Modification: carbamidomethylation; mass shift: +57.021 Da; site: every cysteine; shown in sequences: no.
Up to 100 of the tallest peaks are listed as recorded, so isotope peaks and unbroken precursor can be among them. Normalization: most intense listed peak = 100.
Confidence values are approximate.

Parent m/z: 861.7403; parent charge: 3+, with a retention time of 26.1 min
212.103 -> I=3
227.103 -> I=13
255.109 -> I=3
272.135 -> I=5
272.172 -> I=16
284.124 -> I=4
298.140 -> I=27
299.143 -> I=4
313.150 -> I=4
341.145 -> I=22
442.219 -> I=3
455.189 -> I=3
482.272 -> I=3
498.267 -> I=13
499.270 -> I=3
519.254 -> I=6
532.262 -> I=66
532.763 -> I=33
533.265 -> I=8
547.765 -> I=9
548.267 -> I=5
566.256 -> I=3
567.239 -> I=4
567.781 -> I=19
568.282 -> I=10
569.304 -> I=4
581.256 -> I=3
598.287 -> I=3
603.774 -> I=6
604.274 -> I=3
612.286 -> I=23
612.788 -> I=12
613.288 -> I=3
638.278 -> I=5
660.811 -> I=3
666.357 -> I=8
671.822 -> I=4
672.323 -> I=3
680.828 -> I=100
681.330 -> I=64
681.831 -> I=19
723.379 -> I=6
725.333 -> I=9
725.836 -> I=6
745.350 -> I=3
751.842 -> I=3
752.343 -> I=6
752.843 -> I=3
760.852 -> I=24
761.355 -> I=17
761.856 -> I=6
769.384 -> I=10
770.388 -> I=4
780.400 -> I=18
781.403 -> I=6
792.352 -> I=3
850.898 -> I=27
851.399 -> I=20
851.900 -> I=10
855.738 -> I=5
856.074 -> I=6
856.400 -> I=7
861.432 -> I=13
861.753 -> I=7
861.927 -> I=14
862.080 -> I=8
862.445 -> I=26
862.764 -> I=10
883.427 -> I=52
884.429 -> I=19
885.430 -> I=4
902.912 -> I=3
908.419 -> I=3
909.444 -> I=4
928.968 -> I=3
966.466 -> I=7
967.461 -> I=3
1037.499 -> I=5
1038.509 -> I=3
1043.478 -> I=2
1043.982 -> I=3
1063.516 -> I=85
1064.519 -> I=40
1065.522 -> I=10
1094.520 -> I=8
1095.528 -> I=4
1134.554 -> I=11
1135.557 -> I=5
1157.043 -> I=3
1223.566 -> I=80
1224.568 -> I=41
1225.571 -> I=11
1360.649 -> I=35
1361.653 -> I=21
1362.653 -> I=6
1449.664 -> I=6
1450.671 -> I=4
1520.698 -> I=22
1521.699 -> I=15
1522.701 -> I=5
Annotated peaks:
  272.172 y2 +PR
  498.267 y4 +PE
  666.357 y6 +PA
  723.379 y7 +G
  780.400 y8 +G
  909.444 y9 +E
  966.466 y10 +G
  1063.516 y11 +P
  532.262 y11 2+
  1134.554 y12 +A
  567.781 y12 2+
  1360.649 y14 +PE
  680.828 y14 2+
  745.350 y15 2+ +E
  850.898 y18 2+ +PGG
  272.135 b2 +DR
  482.272 b4 +PL
  569.304 b5 +S
  769.384 b7 +AE
  883.427 b8 +N
  442.219 b8 2+
  1037.499 b10 +PG
  519.254 b10 2+
  1094.520 b11 +G
  547.765 b11 2+
  1223.566 b12 +E
  612.286 b12 2+
  660.811 b13 2+ +P
  1449.664 b14 +E
  725.333 b14 2+
  1520.698 b15 +A
  760.852 b15 2+
  1043.478 b22 2+
  671.822 y14-H2O 2+
  255.109 b2-NH3
  603.774 b12-NH3 2+
  751.842 b15-H2O 2+
  855.738 parent-H2O 3+
  212.103 internal-NP
  227.103 internal-EP
  284.124 internal-GEP
  298.140 internal-PEA
  341.145 internal-ENP
  567.239 internal-PGGEPE
  581.256 internal-PEAPGE
  299.143 internal-PEA iso1
  499.270 y4 iso1
  532.763 y11 2+ iso1
  533.265 y11 2+ iso2
  548.267 b11 2+ iso1
  568.282 y12 2+ iso1
  604.274 b12-NH3 2+ iso1
  612.788 b12 2+ iso1
  613.288 b12 2+ iso2
  672.323 y14-H2O 2+ iso1
  681.330 y14 2+ iso1
  681.831 y14 2+ iso2
  725.836 b14 2+ iso1
  761.355 b15 2+ iso1
  761.856 b15 2+ iso2
  770.388 b7 iso1
  781.403 y8 iso1
  851.399 y18 2+ iso1
  851.900 y18 2+ iso2
  856.074 parent-H2O 3+ iso1
  856.400 parent-H2O 3+ iso2
  884.429 b8 iso1
  885.430 b8 iso2
  967.461 y10 iso1
  1038.509 b10 iso1
  1043.982 b22 2+ iso1
  1064.519 y11 iso1
  1065.522 y11 iso2
  1095.528 b11 iso1
  1135.557 y12 iso1
  1224.568 b12 iso1
  1225.571 b12 iso2
  1361.653 y14 iso1
  1362.653 y14 iso2
  1450.671 b14 iso1
  1521.699 b15 iso1
  1522.701 b15 iso2
Sequences that fit: {"DRPLSAENPGGEPEAPGEGGPAPEPR": "99%"}
Chemical formula: C108H167N33O41
Error: -0.3 ppm
Intensity explained: 91%
Order taken from the database: D1-R2, P3-L4, A6-E7, P9-G10, P21-A22, P23-E24, P25-R26

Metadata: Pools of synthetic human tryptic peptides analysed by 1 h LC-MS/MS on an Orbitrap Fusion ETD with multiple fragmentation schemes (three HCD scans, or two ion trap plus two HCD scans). MS2 fragmentation method: HCD. No biological sample was used; the peptides were synthesised.